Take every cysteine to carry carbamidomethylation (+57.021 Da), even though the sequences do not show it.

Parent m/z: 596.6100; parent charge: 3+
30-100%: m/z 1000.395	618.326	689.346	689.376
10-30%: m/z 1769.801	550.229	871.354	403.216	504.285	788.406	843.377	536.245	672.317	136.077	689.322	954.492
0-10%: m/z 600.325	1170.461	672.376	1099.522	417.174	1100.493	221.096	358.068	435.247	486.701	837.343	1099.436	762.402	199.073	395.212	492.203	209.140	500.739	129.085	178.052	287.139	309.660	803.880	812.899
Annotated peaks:
- 136.077: immonium Y
- 221.096: b2
- 287.139: y2-NH3
- 309.660: y5(2+)
- 504.285: y4
- 550.229: b9(2+)
- 618.326: y5
- 689.346: y6
- 803.880: y14-H2O(2+)
- 871.354: b7
- 1000.395: b8
Proposed sequence: YGYRDSEEVANTVER, 0.90
Modifications: none | Molecular formula: C75H114N22O29 | Error: -2.3 ppm | Share of listed intensity explained: 52% | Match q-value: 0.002 | Residues whose order the peaks leave open: Y1-G2, Y3-E7, T12-R15

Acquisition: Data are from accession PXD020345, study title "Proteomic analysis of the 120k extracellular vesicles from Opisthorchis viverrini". The sample was sourced from Opisthorchis viverrini. Experimental condition: material: 120k extracellular vesicles from adult worm excretory/secretory products; medium: RPMI 1640 with 1% glucose; fraction: gel slice 2. Proteins were digested with trypsin. Instrument for these spectra: TripleTOF 6600.